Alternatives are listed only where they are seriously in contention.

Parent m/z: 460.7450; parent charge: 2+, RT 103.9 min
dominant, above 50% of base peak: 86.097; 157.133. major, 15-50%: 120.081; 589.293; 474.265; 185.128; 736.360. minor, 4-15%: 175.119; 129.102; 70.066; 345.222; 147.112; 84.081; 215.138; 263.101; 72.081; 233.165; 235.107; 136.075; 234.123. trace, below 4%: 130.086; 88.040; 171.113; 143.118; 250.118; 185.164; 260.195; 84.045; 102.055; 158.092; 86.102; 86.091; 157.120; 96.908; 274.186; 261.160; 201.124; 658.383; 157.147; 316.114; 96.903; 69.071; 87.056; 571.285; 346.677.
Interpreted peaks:
- y1, 175.12
- y2, 274.19
- y3, 345.22
- y4, 474.27
- y5, 589.29
- y6, 736.36
- b2, 185.13
- y1-NH3, 158.09
- y5-H2O, 571.29
- a2, 157.13
- internal AV-CO, 143.12
- internal AV, 171.11
- internal LF-CO, 233.17
- internal FD-CO, 235.11
- internal LF, 261.16
- internal FD, 263.10
- internal DEA, 316.11
- imm. V, 72.08
- imm. E-H2O, 84.05
- imm. L/I, 86.10
- imm. D, 88.04
- imm. E, 102.06
- imm. F, 120.08
Peptide candidates:
1. ALFDEAVR - confident
Chemical formula: C41H65N11O13
Mass error: -1.0 ppm
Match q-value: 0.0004
Measured neutral mass: 919.475 Da

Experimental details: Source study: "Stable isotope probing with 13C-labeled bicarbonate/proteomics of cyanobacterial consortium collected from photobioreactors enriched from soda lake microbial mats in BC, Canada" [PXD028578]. Recorded for this sample: organism: cyanobacterial consortium (Candidatus Phormidium alkaliphilum with heterotrophic bacteria); material: cell pellet; treatment: 13C-bicarbonate (2% 13C); setting: stirred photobioreactor, 16:8 h light:dark. Proteins were digested with trypsin. For these measurements the instrument was Q Exactive and fragmentation was done by HCD.